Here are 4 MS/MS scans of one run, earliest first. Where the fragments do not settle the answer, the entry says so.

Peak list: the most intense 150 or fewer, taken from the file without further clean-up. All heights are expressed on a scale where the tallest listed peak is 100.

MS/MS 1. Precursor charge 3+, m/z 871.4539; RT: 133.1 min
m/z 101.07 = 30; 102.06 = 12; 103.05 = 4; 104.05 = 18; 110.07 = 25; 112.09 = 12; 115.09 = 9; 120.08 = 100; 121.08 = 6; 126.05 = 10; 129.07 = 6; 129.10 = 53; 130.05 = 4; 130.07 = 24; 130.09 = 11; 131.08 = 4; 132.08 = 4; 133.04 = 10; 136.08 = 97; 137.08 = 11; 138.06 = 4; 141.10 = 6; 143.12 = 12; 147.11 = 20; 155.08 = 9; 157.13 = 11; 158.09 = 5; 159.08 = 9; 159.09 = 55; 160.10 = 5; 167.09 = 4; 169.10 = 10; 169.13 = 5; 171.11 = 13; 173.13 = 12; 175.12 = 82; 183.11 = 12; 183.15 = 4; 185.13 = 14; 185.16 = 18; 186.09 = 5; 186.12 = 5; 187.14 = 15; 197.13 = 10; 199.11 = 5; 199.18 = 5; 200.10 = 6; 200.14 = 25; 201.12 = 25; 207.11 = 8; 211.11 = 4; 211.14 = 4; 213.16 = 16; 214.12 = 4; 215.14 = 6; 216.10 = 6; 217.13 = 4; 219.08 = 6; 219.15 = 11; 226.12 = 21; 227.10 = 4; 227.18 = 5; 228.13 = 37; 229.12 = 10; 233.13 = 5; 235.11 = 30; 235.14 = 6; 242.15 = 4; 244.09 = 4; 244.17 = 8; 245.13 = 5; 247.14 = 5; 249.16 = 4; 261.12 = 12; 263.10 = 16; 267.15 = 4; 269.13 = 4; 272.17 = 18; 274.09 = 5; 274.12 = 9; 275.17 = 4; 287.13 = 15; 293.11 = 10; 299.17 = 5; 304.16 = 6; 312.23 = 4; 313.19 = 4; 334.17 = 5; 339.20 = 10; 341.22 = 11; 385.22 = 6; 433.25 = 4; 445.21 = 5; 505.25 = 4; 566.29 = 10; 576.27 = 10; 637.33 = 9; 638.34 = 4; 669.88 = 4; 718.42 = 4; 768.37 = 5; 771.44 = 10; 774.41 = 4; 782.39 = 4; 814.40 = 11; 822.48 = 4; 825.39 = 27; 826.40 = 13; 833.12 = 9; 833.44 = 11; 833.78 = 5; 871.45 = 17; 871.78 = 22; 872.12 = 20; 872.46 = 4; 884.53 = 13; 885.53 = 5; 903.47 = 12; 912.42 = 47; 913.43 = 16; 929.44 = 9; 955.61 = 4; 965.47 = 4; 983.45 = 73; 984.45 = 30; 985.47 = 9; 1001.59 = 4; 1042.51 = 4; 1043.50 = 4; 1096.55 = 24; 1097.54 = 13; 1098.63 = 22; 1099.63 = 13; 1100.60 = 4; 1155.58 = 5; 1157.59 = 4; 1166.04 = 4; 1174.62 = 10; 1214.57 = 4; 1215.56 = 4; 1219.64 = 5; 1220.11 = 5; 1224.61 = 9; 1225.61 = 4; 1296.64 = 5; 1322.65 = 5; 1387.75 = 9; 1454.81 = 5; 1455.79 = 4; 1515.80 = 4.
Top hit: YLRLPQLVDMSAQIASGMAYVER with an M+1 precursor (45%); else YLRLPQLVDM[Oxidation]AAQIASGMAYVER with an M+1 precursor (40%)
Precursor neutral mass: 2611.340 Da (M+1 peak)
Peak labels for the first candidate: 136.08 imm Y, 175.12 y1+, 983.45 y9+, 912.42 y8+, 984.45 y9+ isotope, 101.07 imm Q, 825.39 y7+, 1096.55 y10+, 1098.63 b9+, 104.05 imm M, 913.43 y8+ isotope, 287.13 y2-NH3+, 884.53 b7+, 1099.63 b9+ isotope, 102.06 imm E, 112.09 imm R-NH3, 137.08 imm Y isotope, 341.22 internal-QLV, 771.44 b6+, 566.29 y4+, 339.20 internal-LPQ, 1224.61 y11+, 637.33 y5+, 1387.75 b12+, 216.10 internal-ASG, 304.16 y2+, 385.22 y3-H2O+, 334.17 internal-AYV, 885.53 b7+ isotope, 768.37 y6+, 158.09 y1-NH3+, 638.34 y5+ isotope, 1225.61 y11+ isotope, 965.47 y9-H2O+, 217.13 b3++, 1515.80 b13+, 433.25 b3+, 249.16 a2+, 313.19 b5-H2O++

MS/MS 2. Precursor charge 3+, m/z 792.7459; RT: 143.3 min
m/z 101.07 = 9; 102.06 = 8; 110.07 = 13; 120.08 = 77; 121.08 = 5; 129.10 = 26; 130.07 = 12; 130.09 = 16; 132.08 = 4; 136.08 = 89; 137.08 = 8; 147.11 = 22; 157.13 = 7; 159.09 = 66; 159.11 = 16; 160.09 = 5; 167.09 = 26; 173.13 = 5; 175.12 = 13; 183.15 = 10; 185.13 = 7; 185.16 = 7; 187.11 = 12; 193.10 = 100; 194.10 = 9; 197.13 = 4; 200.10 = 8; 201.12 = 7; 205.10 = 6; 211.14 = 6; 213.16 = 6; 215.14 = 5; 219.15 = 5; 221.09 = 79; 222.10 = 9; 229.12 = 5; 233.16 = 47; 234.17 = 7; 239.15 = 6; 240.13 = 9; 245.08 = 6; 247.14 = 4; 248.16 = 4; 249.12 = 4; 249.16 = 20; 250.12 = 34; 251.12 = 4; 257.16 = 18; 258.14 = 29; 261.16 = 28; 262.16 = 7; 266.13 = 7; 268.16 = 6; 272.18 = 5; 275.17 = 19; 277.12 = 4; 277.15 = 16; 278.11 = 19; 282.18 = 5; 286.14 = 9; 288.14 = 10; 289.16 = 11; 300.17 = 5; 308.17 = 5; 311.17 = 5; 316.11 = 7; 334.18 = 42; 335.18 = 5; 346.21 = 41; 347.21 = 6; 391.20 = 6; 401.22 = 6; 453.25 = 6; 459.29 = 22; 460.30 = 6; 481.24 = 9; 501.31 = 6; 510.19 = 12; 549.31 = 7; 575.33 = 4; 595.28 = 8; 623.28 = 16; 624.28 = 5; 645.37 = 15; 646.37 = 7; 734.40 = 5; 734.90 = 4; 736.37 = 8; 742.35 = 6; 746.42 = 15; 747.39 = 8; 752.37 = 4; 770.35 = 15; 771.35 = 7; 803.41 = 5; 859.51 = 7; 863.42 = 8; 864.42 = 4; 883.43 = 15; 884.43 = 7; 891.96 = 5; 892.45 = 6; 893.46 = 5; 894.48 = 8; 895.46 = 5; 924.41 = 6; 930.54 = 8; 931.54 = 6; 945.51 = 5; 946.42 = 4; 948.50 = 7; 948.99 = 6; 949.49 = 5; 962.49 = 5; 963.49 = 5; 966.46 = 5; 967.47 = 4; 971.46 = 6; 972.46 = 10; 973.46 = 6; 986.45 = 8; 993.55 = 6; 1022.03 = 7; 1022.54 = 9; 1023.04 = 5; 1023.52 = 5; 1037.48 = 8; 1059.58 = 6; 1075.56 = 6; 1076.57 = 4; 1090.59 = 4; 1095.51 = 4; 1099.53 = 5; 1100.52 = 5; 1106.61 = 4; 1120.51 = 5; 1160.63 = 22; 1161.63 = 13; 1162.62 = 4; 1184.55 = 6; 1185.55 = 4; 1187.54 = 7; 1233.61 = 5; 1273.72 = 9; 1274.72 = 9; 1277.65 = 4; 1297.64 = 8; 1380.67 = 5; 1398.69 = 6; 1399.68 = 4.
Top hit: GYIFIDEAH[Carbamidomethyl]ITEALTWLAQK (50%); else GYIFIDE[Carbamidomethyl]AHITEALTWLAQK (10%); else GYIFID[Carbamidomethyl]EAHITEALTWLAQK (10%)
Precursor neutral mass: 2375.216 Da
Peak labels for the first candidate: 193.10 a2+, 136.08 imm Y, 221.09 b2+, 120.08 imm F, 159.09 imm W, 233.16 internal-IF-CO, 334.18 b3+, 346.21 y3+, 258.14 y2-NH3+, 261.16 internal-IF, 129.10 y1-H2O+, 147.11 y1+, 1160.63 y10+, 459.29 y4+, 249.16 internal-YI-CO, 275.17 y2+, 257.16 y2-H2O+, 277.15 internal-YI, 130.09 y1-NH3+, 883.43 y15-NH3++, 645.37 y5+, 746.42 y6+, 1161.63 y10+ isotope, 110.07 imm H, 510.19 internal-DEAH[Carbamidomethyl], 288.14 internal-TW, 222.10 b2+ isotope, 481.24 b4+, 1273.72 y11+, 1022.54 y17++ isotope, 194.10 a2+ isotope, 101.07 imm Q, 1274.72 y11+ isotope, 200.10 internal-AQ, 137.08 imm Y isotope, 930.54 y8+, 102.06 imm E, 157.13 internal-AL-CO, 1022.03 y17++, 316.11 internal-DEA, 646.37 y5+ isotope, 948.50 y16++, 266.13 internal-AH[Carbamidomethyl], 185.13 internal-AL, 859.51 y7+, 262.16 internal-IF isotope, 201.12 internal-ID-CO, 234.17 internal-IF-CO isotope, 948.99 y16++ isotope, 347.21 y3+ isotope, 401.22 internal-LTW, 1059.58 y9+, 892.45 y15++ isotope, 460.30 y4+ isotope, 245.08 internal-DE, 453.25 a4+, 335.18 b3+ isotope, 229.12 internal-ID, 121.08 imm F isotope, 272.18 internal-WL-CO, 734.40 y12++, 949.49 y16++ 2nd isotope, 308.17 internal-H[Carbamidomethyl]I, 1023.04 y17++ 2nd isotope, 300.17 internal-WL, 891.96 y15++, 215.14 internal-IT, 160.09 imm W isotope, 197.13 internal-IT-H2O, 734.90 y12++ isotope

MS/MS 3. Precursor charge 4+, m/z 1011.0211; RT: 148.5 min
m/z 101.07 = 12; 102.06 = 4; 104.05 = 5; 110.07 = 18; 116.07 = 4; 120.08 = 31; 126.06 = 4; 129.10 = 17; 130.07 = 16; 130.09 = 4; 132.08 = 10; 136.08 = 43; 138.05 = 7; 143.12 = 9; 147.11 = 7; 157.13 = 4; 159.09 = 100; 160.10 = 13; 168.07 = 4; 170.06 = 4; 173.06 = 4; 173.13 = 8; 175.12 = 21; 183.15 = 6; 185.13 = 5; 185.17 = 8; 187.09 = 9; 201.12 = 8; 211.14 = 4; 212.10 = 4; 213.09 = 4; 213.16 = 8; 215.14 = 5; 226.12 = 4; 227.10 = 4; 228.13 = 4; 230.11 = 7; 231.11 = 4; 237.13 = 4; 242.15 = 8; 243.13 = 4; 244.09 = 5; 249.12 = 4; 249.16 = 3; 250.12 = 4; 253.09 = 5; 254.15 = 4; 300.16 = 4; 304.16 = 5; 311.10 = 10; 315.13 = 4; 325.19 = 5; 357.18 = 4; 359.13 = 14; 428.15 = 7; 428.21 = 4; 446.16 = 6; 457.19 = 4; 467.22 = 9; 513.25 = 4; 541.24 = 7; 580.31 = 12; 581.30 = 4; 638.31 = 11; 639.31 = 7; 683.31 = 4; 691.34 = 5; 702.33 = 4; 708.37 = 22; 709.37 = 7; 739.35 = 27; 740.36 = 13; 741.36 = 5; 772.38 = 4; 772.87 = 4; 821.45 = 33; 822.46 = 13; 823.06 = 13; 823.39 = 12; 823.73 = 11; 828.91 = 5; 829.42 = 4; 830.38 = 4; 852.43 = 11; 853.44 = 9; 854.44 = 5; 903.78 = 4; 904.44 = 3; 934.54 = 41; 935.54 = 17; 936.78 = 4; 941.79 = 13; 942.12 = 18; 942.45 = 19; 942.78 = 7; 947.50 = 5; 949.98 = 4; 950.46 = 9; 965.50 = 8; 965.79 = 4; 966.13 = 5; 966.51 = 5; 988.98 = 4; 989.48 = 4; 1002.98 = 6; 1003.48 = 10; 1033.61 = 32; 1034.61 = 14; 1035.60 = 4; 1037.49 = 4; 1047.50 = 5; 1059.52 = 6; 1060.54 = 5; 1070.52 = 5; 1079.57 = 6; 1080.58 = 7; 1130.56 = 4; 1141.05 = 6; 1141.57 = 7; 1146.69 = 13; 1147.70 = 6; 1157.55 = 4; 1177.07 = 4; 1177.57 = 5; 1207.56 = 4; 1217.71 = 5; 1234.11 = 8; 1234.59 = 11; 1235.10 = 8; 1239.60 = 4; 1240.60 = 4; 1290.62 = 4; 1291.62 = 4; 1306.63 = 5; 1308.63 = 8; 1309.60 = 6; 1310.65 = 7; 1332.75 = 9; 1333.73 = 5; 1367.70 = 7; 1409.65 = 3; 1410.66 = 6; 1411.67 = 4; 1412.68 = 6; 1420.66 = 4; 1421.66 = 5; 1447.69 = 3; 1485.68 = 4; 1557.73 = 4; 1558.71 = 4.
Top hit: TFRNWMNSLGVNPHVNHLYADLQDALVILQLYER with an M+1 precursor (95%)
PTMs: none | Molecular formula: C183H279N51O51S | Calculated mass: 4039.0527 Da | Precursor neutral mass: 4040.055 Da (M+1 peak)
Peak labels: 159.09 imm W, 136.08 imm Y, 934.54 y7+, 821.45 y6+, 1033.61 y8+, 120.08 imm F, 708.37 y5+, 175.12 y1+, 942.45 b24+++ 2nd isotope, 942.12 b24+++ isotope, 110.07 imm H, 935.54 y7+ isotope, 1034.61 y8+ isotope, 160.10 imm W isotope, 1146.69 y9+, 822.46 y6+ isotope, 823.06 b21+++, 941.79 b24+++, 580.31 y4+, 101.07 imm Q, 1003.48 b17++ isotope, 467.22 y3+, 1332.75 y11+, 242.15 internal-LQ, 185.17 internal-LV-CO, 173.13 internal-SL-CO, 213.16 internal-LV, 201.12 internal-SL, 709.37 y5+ isotope, 942.78 b24+++ 3rd isotope, 1147.70 y9+ isotope, 1002.98 b17++, 1141.05 b19++, 1059.52 b18++, 1306.63 b11+, 1421.66 b12+ isotope, 104.05 imm M, 1217.71 y10+, 691.34 y5-NH3+, 244.09 internal-QD, 304.16 y2+, 185.13 internal-AL, 237.13 internal-HV, 231.11 b2-H2O+, 212.10 internal-NP, 249.12 b2+, 1207.56 b10+, 102.06 imm E, 300.16 internal-ADL, 157.13 internal-AL-CO, 315.13 internal-QDA, 428.21 internal-ADLQ, 357.18 internal-DLQ, 1420.66 b12+, 1290.62 b22++, 702.33 b12-NH3++, 1447.69 b25++

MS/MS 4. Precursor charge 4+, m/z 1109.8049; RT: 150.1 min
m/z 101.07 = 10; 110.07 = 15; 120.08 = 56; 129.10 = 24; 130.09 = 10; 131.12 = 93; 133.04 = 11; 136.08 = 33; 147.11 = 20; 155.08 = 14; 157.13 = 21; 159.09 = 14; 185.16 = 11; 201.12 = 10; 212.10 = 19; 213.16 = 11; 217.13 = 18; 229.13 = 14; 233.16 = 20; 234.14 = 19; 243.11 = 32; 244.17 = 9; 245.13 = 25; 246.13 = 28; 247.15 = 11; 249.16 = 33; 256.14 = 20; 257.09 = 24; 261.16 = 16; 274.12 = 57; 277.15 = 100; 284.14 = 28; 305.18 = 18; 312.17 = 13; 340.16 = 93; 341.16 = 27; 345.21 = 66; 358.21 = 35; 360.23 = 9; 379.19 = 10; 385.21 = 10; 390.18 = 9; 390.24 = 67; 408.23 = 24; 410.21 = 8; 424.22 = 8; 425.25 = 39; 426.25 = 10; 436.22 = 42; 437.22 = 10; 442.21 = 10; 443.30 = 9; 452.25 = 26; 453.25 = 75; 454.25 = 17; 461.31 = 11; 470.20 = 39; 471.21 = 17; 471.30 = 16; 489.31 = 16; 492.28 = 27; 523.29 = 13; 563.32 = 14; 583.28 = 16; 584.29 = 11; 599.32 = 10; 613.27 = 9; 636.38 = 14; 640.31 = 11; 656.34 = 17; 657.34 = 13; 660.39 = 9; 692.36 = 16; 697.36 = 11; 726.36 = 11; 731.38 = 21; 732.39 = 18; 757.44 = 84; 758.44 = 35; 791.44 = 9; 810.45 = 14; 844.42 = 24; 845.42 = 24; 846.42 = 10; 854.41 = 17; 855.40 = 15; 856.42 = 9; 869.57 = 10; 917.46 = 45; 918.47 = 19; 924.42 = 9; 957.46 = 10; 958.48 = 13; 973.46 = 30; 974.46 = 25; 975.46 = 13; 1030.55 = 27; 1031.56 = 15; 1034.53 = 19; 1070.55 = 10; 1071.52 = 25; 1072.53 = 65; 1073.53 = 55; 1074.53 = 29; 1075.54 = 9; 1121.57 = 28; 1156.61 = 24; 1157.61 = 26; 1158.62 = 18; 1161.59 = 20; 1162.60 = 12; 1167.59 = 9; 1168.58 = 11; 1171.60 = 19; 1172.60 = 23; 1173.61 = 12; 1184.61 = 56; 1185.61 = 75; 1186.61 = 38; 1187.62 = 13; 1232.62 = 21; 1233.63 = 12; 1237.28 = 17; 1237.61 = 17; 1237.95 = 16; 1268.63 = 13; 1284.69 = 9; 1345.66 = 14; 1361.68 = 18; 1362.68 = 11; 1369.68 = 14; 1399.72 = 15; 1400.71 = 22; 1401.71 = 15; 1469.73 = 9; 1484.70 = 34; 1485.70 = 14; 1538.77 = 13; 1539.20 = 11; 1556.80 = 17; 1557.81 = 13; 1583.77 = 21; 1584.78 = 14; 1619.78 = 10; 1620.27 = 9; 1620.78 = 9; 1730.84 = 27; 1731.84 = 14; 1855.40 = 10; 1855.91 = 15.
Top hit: LC[Carbamidomethyl]PGGQLPFLLYGTEVHTDTNKIEEFLEAMLC[Carbamidomethyl]PPRYPK with an M+2 precursor (85%)
PTMs: carbamidomethylation on C2 and carbamidomethylation on C32 | Molecular formula: C201H309N49O58S3 | Calculated mass: 4433.1898 Da | Precursor neutral mass: 4435.190 Da (M+2 peak)
Peak labels: 757.44 y6+, 274.12 b2+, 120.08 imm F, 917.46 y7+, 758.44 y6+ isotope, 136.08 imm Y, 246.13 a2+, 1030.55 y8+, 129.10 y1-H2O+, 1400.71 b13-NH3+ isotope, 1232.62 y10+, 147.11 y1+, 1161.59 y9+, 918.47 y7+ isotope, 1361.68 y11+, 1031.56 y8+ isotope, 1399.72 b13-NH3+, 110.07 imm H, 1401.71 b13-NH3+ 2nd isotope, 563.32 y4+, 1233.63 y10+ isotope, 1162.60 y9+ isotope, 726.36 b7+, 1168.58 y19++, 133.04 imm C(cam), 1362.68 y11+ isotope, 101.07 imm Q, 1619.78 y27++, 130.09 y1-NH3+, 1620.27 y27++ isotope, 1620.78 y27++ 2nd isotope, 613.27 b6+, 244.17 y2+

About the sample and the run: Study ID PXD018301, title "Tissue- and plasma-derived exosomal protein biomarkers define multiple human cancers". The study covers Homo sapiens and Mus musculus. Recorded for this sample: strain: Pan02 (pancreatic cancer cell line); material: exosomes from cell culture supernatant; extract: sequential ultracentrifugation, tryptic digest. Protease for the digest: trypsin. The spectra were recorded with HCD fragmentation.